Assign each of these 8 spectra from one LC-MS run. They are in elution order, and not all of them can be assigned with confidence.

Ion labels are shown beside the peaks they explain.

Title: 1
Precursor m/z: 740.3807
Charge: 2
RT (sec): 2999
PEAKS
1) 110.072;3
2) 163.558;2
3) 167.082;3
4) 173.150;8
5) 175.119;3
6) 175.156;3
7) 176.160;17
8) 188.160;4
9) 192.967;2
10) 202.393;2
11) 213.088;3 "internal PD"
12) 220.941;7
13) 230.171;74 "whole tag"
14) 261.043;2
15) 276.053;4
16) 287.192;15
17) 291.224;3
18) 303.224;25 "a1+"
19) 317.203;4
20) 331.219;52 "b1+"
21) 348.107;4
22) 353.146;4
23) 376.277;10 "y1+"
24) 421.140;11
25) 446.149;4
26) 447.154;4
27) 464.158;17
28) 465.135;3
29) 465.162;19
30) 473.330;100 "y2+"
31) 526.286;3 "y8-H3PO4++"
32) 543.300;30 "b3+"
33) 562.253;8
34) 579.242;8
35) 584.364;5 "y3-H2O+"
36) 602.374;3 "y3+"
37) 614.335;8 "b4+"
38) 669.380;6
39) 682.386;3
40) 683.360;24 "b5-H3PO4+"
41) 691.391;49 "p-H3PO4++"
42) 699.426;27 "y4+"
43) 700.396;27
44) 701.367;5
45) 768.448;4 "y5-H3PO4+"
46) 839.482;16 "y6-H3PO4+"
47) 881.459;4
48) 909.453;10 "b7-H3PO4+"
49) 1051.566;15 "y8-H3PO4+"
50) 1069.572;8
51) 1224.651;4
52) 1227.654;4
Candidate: (tmt)-TPDAS(ph)PEPK(tmt)
Confidence in the match: firm, 99%

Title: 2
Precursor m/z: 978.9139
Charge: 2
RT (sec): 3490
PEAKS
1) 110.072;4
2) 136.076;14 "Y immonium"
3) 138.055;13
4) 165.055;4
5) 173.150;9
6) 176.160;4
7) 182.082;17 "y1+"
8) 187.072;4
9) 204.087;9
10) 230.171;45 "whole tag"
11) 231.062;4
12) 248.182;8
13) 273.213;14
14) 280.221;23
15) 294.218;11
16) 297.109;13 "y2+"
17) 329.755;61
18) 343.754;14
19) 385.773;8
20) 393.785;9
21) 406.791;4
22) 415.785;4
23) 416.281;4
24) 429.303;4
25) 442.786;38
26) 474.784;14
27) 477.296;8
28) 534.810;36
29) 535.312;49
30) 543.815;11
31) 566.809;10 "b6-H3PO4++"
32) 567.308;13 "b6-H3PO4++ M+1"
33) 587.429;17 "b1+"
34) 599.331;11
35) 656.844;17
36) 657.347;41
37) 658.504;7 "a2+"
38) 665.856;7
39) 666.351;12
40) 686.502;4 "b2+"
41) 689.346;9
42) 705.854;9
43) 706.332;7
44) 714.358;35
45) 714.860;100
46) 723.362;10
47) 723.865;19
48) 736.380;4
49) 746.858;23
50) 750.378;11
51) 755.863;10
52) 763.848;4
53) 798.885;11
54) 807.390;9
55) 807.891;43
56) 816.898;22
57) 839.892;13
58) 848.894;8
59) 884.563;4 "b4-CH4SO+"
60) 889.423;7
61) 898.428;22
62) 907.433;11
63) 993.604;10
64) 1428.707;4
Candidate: (tmt)-K(tmt)VM(ox)DS(ph)DEDDADY
Confidence in the match: good, 90%

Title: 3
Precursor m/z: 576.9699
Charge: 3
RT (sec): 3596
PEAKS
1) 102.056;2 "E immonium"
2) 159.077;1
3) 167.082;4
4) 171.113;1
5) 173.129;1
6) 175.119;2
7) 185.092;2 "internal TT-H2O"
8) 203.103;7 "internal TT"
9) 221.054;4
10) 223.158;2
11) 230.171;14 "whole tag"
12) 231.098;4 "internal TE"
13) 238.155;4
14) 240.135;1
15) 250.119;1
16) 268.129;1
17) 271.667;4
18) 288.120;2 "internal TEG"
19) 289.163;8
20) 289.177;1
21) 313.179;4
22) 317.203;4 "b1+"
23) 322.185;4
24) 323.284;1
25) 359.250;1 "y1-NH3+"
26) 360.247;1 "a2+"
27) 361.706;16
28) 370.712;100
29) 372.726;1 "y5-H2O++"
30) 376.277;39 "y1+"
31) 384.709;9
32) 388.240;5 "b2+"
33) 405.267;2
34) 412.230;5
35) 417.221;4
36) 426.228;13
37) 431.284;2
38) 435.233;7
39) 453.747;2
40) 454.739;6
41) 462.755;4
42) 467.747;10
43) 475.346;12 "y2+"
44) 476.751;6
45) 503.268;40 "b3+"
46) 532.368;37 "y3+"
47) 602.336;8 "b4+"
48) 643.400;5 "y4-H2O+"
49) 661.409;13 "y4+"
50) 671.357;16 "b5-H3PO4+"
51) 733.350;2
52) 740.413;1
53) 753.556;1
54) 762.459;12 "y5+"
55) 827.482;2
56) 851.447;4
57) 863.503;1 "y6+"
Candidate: (tmt)-SADVS(ph)PTTEGVK(tmt)
Confidence in the match: firm, 99%

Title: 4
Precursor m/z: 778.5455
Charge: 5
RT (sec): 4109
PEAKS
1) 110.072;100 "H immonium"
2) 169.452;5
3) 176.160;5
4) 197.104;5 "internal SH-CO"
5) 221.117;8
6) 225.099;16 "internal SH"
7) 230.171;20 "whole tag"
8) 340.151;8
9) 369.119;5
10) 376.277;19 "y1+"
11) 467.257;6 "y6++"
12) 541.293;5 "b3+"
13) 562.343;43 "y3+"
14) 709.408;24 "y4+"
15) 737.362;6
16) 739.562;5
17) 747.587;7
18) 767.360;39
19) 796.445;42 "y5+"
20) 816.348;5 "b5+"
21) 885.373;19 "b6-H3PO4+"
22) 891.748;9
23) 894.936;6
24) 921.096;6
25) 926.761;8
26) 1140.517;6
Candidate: (tmt)-SSHC(cam)DS(ph)PPRSQT(ph)PQDTNRAEIDSHSFGEK(tmt)
Confidence in the match: speculative, 35%
Alternative assignments: (tmt)-SSHC(cam)DS(ph)PPRS(ph)QTPQDTNRAEIDSHSFGEK(tmt) (speculative, 15%); (tmt)-SSHC(cam)DS(ph)PPRSQTPQDTNRAEIDS(ph)HSFGEK(tmt) (speculative, 15%); (tmt)-SSHC(cam)DS(ph)PPRSQTPQDT(ph)NRAEIDSHSFGEK(tmt) (speculative, 10%); other (speculative, 25%)
Localization is not certain.

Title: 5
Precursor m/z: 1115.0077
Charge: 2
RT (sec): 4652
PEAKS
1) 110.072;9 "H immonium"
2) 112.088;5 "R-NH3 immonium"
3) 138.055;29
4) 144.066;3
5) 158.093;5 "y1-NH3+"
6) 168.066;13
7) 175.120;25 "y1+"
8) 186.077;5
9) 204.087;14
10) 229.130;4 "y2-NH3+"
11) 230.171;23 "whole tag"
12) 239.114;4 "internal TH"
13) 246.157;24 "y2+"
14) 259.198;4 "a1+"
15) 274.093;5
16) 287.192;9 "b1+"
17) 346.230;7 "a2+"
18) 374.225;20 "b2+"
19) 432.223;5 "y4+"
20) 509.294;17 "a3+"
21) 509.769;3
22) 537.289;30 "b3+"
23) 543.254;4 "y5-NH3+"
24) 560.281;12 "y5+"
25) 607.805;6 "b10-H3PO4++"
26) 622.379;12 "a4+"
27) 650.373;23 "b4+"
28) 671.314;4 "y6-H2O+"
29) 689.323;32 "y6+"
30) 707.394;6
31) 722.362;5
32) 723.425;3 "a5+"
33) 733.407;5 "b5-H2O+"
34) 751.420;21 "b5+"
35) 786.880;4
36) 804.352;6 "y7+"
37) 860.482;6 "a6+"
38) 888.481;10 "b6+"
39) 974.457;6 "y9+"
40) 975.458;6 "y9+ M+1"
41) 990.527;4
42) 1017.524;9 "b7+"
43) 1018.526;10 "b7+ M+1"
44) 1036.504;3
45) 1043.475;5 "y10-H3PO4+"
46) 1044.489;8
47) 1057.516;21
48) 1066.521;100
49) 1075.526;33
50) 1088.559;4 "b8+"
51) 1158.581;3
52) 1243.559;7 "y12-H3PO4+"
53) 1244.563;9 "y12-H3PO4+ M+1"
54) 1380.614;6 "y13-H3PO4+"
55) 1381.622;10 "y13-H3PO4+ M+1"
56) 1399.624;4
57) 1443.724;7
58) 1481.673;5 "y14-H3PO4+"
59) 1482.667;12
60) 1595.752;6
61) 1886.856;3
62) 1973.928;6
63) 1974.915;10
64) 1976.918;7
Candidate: (tmt)-GSYLTHEAS(ph)GLDEQGEAR
Confidence in the match: firm, 99%

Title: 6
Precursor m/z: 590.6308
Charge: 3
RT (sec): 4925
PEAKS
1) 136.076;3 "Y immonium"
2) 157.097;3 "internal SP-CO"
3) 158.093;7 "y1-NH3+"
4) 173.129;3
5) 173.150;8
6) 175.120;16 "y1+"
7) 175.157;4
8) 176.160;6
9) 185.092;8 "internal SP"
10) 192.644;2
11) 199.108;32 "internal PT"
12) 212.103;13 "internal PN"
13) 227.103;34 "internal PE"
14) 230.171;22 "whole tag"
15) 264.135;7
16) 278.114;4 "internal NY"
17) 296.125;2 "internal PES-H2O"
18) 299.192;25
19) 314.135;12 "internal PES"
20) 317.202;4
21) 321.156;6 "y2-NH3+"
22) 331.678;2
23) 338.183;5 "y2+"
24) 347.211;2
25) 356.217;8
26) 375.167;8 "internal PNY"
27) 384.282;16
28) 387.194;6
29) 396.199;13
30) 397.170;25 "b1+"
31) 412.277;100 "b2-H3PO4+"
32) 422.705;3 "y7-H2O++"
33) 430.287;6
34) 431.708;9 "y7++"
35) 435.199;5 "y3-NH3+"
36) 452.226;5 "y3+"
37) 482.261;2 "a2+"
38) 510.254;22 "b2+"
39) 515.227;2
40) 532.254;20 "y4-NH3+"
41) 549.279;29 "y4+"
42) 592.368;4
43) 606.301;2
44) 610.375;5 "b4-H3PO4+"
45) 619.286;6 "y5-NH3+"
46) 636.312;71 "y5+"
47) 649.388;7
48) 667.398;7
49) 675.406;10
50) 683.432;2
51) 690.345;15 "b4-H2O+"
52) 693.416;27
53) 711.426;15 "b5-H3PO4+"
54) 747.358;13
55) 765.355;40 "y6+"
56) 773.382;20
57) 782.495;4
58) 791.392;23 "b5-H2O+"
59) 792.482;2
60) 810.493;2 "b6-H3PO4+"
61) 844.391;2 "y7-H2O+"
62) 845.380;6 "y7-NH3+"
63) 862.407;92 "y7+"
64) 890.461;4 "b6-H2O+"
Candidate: (tmt)-S(ph)LPTTVPESPNYR
Confidence in the match: firm, 98%

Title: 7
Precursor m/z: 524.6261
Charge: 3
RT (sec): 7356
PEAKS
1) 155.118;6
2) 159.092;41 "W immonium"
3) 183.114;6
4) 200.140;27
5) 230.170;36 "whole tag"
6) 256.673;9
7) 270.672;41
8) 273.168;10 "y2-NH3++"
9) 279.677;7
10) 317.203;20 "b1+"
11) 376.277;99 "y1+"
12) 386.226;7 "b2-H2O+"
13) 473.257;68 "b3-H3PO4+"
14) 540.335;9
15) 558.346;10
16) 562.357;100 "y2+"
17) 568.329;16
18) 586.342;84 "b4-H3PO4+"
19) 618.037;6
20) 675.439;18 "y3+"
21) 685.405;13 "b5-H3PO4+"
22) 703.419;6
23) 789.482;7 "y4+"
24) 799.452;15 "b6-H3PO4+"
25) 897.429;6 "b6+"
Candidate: (tmt)-SSS(ph)LVNLWK(tmt)
Confidence in the match: fair, 65%
Alternative assignments: (tmt)-SS(ph)SLVNLWK(tmt) (speculative, 35%)
Localization is not certain.

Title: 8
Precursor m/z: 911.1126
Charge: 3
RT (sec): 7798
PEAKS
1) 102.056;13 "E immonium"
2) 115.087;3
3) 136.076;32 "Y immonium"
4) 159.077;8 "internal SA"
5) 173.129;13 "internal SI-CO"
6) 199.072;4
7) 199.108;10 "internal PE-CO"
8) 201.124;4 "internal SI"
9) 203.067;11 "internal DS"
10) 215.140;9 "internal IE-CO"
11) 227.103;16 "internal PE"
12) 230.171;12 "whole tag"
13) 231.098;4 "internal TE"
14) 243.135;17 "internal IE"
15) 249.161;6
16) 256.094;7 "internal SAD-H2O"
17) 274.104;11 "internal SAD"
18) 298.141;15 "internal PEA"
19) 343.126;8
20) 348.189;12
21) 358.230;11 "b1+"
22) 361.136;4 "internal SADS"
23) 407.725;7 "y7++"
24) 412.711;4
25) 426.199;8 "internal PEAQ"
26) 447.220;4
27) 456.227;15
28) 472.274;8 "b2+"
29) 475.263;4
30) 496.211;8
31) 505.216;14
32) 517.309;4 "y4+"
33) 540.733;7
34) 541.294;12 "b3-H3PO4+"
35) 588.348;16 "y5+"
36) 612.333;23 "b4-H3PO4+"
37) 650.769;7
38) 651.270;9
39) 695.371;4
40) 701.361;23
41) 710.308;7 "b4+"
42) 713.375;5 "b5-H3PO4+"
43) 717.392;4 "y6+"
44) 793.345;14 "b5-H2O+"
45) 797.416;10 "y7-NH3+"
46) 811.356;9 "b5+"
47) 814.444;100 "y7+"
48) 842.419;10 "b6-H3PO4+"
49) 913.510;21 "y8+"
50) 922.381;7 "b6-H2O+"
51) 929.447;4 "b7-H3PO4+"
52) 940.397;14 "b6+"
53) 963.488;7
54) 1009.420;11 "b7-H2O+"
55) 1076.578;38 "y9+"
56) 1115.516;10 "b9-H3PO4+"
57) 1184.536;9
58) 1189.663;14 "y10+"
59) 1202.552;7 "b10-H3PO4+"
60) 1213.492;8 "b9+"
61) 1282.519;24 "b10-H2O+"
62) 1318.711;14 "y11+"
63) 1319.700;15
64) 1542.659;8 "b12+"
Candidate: (tmt)-QNS(ph)ATESADSIEIYVPEAQTRL
Confidence in the match: firm, 99%

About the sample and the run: In terms of species, the sample is from Mus musculus. Sample conditions: method: TMT labelled, phosphopeptide enrichment, LC-MS/MS. Enzymatic digestion was performed using trypsin. The data were collected using HCD fragmentation.